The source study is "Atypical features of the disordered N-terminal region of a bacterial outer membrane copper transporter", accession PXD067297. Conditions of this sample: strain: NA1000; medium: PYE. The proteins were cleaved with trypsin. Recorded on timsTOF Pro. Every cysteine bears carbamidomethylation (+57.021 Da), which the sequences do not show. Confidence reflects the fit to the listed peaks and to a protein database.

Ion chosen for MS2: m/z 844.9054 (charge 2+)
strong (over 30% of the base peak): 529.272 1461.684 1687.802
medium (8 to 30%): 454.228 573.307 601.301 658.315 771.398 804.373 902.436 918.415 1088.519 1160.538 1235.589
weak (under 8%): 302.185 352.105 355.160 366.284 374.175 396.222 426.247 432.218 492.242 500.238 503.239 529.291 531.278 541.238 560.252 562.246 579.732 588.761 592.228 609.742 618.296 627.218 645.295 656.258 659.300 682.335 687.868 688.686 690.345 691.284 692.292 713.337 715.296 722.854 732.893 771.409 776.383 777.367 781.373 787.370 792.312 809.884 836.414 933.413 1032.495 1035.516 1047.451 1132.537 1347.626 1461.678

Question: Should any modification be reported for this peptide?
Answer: None to report.

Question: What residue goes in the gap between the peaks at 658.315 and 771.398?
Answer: Subtraction gives 113.083, which matches the residue mass of leucine or isoleucine (L/I) (113.084).

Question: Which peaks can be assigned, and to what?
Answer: 1461.684 is y(11) | 529.272 is y(4) | 658.315 is y(5) | 902.436 is y(7) | 601.301 is b(6) | 918.415 is b(8) | 771.398 is y(6) | 1160.538 is b(10) | 804.373 is int. PEFWMI | 454.228 is b(5) | 1088.519 is y(8) | 1235.589 is y(9) | 787.370 is b(7) | 691.284 is int. PEFWM | 560.252 is int. PEFW | 618.296 is y(9)++ | 355.160 is int. PEQ | 374.175 is int. MIE | 432.218 is y(3)

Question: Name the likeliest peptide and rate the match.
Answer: AGVPEFWMIEPEQR (99%)

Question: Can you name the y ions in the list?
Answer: y3, y4, y5, y6, y7, y8, y9 and y11.